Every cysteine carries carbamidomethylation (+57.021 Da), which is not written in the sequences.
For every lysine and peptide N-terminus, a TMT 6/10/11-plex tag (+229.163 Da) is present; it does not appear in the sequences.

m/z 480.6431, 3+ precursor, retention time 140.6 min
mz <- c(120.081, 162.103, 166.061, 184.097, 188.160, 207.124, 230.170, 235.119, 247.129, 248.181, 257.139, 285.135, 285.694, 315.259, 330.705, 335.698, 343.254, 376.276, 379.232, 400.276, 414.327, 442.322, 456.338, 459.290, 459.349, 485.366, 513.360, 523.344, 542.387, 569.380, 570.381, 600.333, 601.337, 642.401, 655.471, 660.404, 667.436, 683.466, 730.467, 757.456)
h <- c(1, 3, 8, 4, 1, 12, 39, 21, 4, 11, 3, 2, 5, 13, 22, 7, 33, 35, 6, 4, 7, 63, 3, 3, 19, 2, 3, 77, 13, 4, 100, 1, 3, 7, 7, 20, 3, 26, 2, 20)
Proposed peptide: LVQIPHFK, 0.99
Molecular formula: C64[13C]8H116N14[15N]2O14 | Theoretical neutral mass: 1438.9066 Da | Precursor mass error: +0.6 ppm | Share of listed intensity explained: 85% | Backbone bonds with an ion: 7 of 7 | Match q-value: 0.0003 | Source protein: Zinc finger protein ZPR1 (ZPR1, O75312) | Species: Homo sapiens | Order taken from the database: none
Matched peaks: 376.276 y1 +K, 523.344 y2 +F, 660.404 y3 +H, 330.705 y3²⁺, 757.456 y4 +P, 379.232 y4²⁺, 343.254 b1 +L, 442.322 b2 +V, 570.381 b3 +Q, 683.466 b4 +I, 459.290 b6²⁺ +PH, 315.259 a1, 414.327 a2, 542.387 a3, 655.471 a4, 207.124 int(PH-CO), 235.119 int(PH), 257.139 int(HF-CO), 285.135 int(HF), 120.081 Imm-F, 230.170 whole tag

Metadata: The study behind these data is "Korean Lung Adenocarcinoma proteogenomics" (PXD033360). The sample was prepared from Homo sapiens. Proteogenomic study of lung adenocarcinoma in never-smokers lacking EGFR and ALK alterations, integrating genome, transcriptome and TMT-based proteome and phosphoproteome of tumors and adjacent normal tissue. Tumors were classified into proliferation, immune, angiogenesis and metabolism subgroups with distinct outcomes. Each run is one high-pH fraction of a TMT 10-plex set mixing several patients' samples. Experimental condition: material: lung tissue; clinical group: never-smoker lung adenocarcinoma without EGFR or ALK alteration; extract: tryptic peptides, high-pH reversed-phase fraction, global proteome; fraction: 5. enzyme=trypsin. Mass spectrometer: Q Exactive. Fragmentation method: HCD.